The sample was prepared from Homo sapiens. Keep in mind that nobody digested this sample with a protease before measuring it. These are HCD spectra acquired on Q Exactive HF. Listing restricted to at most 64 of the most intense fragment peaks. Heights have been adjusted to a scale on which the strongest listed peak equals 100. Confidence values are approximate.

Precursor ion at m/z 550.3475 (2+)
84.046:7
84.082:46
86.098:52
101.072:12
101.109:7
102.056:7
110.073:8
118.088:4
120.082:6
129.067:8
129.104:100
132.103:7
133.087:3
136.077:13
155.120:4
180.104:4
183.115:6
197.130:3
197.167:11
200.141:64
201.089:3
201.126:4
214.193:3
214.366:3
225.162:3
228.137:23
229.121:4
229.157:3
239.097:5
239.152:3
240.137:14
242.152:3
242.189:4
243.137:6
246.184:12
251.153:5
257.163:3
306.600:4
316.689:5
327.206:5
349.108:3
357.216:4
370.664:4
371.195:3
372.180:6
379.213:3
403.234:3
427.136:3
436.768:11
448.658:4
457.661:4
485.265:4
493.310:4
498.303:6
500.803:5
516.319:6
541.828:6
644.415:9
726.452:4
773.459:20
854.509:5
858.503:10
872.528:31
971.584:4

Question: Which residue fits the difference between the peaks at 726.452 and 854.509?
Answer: Taking the difference yields 128.057, in agreement with glutamine (Q), residue mass 128.059.

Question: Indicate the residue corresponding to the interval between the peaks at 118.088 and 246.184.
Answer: Gap 128.096: lysine (K), residue mass 128.095.

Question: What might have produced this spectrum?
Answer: KILEELQKV
Reliability: very strong

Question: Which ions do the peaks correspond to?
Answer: 84.046 is immonium E-H2O, 84.082 is immonium K-NH3, 86.098 is immonium L/I, 101.072 is immonium Q, 101.109 is a1+, 102.056 is immonium E, 118.088 is y1+, 214.193 is a2+, 225.162 is b2-NH3+, 229.157 is y2-NH3+, 242.189 is b2+, 246.184 is y2+, 357.216 is y3-NH3+, 541.828 is precursor-NH3++, 726.452 is b6+, 854.509 is b7+, 858.503 is y7+, 971.584 is y8+